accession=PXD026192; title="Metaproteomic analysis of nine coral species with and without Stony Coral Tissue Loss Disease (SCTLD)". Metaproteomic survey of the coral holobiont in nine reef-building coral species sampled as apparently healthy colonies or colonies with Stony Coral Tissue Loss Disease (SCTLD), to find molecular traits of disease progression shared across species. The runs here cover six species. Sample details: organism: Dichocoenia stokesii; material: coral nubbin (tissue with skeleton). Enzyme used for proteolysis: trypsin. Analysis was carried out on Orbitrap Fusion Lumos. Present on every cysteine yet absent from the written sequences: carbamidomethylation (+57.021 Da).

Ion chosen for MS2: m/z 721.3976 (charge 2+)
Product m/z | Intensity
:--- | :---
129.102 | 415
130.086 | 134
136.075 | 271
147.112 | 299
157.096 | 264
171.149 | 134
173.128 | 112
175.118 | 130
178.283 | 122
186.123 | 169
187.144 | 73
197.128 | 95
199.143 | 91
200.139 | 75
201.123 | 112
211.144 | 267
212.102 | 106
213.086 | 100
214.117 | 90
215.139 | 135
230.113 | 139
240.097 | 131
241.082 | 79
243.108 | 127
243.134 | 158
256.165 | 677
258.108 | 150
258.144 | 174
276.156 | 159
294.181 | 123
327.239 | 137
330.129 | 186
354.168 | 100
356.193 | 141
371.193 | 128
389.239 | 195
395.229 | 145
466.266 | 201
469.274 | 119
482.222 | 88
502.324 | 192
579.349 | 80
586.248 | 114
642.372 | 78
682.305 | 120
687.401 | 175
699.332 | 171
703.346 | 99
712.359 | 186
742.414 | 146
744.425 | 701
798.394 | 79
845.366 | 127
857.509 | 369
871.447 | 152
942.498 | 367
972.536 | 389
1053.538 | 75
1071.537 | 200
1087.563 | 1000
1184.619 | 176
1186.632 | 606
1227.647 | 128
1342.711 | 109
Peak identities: 129.102 a2 | 130.086 y1-NH3 | 147.112 y1 | 157.096 b2 | 171.149 internal VV-CO | 199.143 internal VV | 215.139 internal IE-CO | 243.108 internal GGQ | 243.134 internal IE | 256.165 b3 | 258.144 y2-H2O | 276.156 y2 | 330.129 internal VN(deam)D | 356.193 internal LGGQ | 371.193 internal GVVN(deam) | 389.239 y3 | 502.324 y4 | 687.401 y6 | 744.425 y7 | 857.509 y8 | 972.536 y9 | 1087.563 y10 | 1186.632 y11 | 1342.711 y13
Sequence: VGVVN(deam)DLGGQLIEK
Chance of being right: 99%
Could also be: none in contention
Modifications: deamidation on N5 | Chemical formula: C63H108N16O22 | Precursor mass error: -1.2 ppm | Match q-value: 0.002 | Neutral mass: 1440.781 Da | Order not fixed by the main ion series: G9-Q10